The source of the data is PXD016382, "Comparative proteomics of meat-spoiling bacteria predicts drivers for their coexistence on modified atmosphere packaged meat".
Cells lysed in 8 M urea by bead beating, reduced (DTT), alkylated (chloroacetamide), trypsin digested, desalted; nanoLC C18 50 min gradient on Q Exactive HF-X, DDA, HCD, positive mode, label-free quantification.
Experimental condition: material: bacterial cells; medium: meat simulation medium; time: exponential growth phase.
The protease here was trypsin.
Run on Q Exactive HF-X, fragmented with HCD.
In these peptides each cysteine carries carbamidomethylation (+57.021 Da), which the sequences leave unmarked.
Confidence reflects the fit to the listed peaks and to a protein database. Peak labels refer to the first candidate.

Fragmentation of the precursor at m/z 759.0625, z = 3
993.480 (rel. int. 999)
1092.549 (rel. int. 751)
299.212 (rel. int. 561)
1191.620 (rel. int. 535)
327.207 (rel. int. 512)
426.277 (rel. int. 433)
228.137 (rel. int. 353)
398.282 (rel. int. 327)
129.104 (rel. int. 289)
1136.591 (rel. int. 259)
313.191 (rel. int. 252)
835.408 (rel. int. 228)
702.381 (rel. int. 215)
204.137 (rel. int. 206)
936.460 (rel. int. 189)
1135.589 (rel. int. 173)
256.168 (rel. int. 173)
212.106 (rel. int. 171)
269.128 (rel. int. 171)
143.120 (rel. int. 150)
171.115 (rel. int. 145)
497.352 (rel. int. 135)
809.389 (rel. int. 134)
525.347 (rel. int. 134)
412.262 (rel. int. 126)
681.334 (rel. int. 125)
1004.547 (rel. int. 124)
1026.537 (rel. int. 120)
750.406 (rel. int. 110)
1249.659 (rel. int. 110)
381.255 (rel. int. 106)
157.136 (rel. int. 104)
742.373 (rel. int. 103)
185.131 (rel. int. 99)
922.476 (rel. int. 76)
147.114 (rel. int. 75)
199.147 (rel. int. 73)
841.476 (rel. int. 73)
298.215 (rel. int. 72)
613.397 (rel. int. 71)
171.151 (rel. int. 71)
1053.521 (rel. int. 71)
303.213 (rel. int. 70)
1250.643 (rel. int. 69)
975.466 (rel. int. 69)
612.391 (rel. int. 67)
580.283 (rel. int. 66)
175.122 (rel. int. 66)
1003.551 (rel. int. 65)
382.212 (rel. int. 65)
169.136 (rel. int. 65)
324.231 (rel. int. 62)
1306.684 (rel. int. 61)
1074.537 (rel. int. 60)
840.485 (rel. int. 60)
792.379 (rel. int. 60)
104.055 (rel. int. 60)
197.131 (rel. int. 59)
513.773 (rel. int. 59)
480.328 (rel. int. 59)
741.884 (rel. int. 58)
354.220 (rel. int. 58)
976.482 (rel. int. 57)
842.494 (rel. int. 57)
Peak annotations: 147.114: y1 | 580.283: y6 | 681.334: y7 | 809.389: y8 | 922.476: y9 | 1053.521: y10 | 1249.659: y12 | 185.131: b2 | 298.215: b3 | 1026.537: b11 | 129.104: y1-H2O | 792.379: y8-NH3 | 157.136: a2 | 104.055: M immonium
Rank 1: AILEGAQASNAPVMIQTSM(ox)GAAK
Chance of being right: 0.90
Elemental formula: C95H163N27O33S2 | Explained intensity: 14% | Bond coverage: 9 of 22 | From protein: Class II fructose-bisphosphate aldolase (RAK27_14945, A0AAW9KCY8) | Position in protein: 33-55 | Protein's organism: Carnobacterium maltaromaticum